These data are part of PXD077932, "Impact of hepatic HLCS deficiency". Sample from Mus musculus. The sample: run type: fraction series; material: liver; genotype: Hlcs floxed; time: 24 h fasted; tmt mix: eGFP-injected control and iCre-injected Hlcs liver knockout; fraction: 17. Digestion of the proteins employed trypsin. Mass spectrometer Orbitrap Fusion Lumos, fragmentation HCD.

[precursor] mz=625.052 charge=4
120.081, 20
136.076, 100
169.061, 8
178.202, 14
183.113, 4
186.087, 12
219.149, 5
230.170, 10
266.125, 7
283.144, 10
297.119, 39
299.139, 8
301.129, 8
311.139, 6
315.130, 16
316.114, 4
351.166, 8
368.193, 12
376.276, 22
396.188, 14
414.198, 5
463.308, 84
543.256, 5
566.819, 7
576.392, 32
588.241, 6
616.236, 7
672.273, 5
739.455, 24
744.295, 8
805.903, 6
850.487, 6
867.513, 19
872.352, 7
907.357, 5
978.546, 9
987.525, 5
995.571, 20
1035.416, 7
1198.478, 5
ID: EGQVFYYAEDYHQQYLSK(+229.16)
Conf.: near certain
Next best: none
Modifications: a TMT 6/10/11-plex tag on K18
Molecular formula: C113[13C]4H162N25[15N]O35
Cleavages seen: 10 of 17
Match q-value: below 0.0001
Observed mass: 2496.179 Da
Residues whose order the peaks leave open: E1-Q3, F5-Y7, A8-Y11
Fragment assignments: y1 at 376.276, y2 at 463.308, y3 at 576.392, y4 at 739.455, y5 at 867.513, y6 at 995.571, y7^2 at 566.819, y11^2 at 805.903, b3 at 315.130, b4 at 414.198, y5-17 at 850.487, y6-17 at 978.546, b2-18 at 169.061, b3-18 at 297.119, b4-18 at 396.188, b5-18 at 543.256, GQ internal at 186.087, HQ internal at 266.125, FY-28 internal at 283.144, YH internal at 301.129, FY internal at 311.139, AED internal at 316.114, immonium F at 120.081, immonium Y at 136.076, cleaved tag at 230.170